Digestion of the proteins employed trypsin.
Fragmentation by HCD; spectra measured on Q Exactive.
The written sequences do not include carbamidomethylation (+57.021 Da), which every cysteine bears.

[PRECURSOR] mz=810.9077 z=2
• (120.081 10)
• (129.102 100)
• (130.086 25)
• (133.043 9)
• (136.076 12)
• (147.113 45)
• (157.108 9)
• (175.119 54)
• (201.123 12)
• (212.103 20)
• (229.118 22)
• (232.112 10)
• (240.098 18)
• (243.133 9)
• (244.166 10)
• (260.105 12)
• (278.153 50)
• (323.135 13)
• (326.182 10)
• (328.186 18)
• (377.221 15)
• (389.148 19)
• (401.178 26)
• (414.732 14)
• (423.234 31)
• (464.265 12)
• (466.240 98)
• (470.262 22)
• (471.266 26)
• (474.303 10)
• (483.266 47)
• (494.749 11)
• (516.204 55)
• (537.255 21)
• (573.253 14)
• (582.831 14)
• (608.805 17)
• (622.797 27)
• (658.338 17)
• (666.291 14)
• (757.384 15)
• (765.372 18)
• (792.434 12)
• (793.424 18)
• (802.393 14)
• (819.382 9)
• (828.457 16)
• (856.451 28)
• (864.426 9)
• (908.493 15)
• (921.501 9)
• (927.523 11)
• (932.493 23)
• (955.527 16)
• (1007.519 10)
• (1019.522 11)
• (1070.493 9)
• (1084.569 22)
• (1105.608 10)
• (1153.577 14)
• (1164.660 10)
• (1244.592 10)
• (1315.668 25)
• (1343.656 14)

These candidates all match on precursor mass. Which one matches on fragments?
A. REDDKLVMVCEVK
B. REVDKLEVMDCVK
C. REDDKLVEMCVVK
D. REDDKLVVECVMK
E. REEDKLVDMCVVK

REDDKLVVECVMK, labeled D.

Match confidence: 0.99
Identified fragments:
129.102 y1-18
130.086 y1-17
133.043 Imm-C(cam)
147.113 y1
278.153 y2
328.186 int. VVE
377.221 y3
389.148 int. VEC
401.178 b3
516.204 b4
537.255 y4
622.797 b10^2
666.291 y5
757.384 b6
765.372 y6
802.393 prec-17^2
828.457 a7
856.451 b7
864.426 y7
927.523 a8
955.527 b8
1084.569 b9
1105.608 y9
1244.592 b10
1315.668 a11
1343.656 b11